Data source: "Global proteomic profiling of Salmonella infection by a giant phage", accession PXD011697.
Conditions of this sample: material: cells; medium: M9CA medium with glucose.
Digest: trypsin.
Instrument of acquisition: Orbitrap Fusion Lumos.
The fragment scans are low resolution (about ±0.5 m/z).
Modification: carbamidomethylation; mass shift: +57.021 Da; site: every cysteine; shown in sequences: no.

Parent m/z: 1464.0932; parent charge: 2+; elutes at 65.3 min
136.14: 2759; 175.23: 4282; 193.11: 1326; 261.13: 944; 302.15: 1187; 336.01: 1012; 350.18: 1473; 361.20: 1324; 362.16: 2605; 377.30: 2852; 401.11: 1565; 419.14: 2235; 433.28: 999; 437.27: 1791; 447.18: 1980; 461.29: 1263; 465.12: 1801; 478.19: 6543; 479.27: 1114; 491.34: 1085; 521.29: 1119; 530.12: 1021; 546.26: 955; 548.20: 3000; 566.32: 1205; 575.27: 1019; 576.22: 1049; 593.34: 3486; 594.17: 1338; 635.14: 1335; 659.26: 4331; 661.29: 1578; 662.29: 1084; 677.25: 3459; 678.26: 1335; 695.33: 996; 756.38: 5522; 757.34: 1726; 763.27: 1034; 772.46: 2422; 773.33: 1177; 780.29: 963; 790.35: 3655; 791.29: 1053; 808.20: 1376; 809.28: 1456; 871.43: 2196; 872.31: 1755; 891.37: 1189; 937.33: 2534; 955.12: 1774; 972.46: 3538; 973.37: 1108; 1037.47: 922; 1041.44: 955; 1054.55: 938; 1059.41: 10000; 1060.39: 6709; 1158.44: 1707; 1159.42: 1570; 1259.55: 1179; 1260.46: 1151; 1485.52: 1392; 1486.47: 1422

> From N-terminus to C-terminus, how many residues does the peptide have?
It has 25 residues.

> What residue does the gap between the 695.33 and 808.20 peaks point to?
The residue mass of leucine or isoleucine (L/I) is 113.08, which matches the gap of 112.87.

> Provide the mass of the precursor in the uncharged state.
It is 2926.172 Da, since (m/z − 1.00728) × 2 gives that value.

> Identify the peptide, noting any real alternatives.
1. EDGYETIM[+15.9949]VNCNPETVSTDYDTSDR (99%)

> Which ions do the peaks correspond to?
Y immonium at 136.14; y1+ at 175.23; b3+ at 302.15; y3+ at 377.30; a4+ at 437.27; b4-H2O+ at 447.18; y4-NH3+ at 461.29; b4+ at 465.12; y4+ at 478.19; y4+ iso1 at 479.27; a5+ at 566.32; y5-H2O+ at 575.27; b5-H2O+ or y5-NH3+ at 576.22; y5+ at 593.34; b6-H2O+ at 677.25; b6-H2O+ iso1 at 678.26; b6+ at 695.33; y6+ at 756.38; y6+ iso1 at 757.34; a7+ at 780.29; b7-H2O+ at 790.35; b7-H2O+ iso1 at 791.29; b7+ at 808.20; y7+ at 871.43; b8-H2O+ at 937.33; y8+ at 972.46; y8+ iso1 at 973.37; y9-H2O+ at 1041.44; b9+ at 1054.55; y9+ at 1059.41; y9+ iso1 at 1060.39; y10+ at 1158.44; y10+ iso1 at 1159.42; y11+ at 1259.55; y11+ iso1 at 1260.46; y13+ at 1485.52; y13+ iso1 at 1486.47